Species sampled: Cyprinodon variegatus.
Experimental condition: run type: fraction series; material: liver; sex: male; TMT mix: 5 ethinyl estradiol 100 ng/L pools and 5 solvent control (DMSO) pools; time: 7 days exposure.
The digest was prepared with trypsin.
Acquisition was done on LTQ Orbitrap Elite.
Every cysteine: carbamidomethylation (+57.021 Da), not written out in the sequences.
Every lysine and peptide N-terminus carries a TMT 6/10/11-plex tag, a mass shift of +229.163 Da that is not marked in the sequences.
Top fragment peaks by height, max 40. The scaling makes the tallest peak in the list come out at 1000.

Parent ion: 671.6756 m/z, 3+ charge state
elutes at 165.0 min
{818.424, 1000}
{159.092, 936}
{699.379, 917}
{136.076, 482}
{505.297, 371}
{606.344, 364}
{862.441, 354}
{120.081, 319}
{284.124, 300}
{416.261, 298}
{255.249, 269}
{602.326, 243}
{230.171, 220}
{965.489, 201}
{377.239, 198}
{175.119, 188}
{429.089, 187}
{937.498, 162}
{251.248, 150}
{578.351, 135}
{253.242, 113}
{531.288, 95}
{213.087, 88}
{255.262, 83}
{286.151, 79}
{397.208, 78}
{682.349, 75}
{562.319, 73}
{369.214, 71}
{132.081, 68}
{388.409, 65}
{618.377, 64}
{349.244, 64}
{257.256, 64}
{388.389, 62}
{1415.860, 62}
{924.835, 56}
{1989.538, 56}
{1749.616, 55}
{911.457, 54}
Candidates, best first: {"FQTPDFWYPADLQR": "very high"}
Elemental formula: C93[13C]4H134N21[15N]O25
Calculated mass: 2011.9995 Da
Mass error: +2.7 ppm
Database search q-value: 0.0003
Measured neutral mass: 2012.005 Da
Identified fragments:
818.42,b(5)
159.09,W immonium
699.38,y(6)
136.08,Y immonium
505.30,b(2)
606.34,b(3)
862.44,y(7)
120.08,F immonium
284.12,int. PAD
416.26,y(3)
602.33,y(5)
230.17,tag ion
965.49,b(6)
377.24,b(1)
175.12,y(1)
937.50,a(6)
578.35,a(3)
531.29,y(4)
213.09,int. PD
286.15,y(2)-NH3
397.21,int. PADL
682.35,y(6)-NH3
349.24,a(1)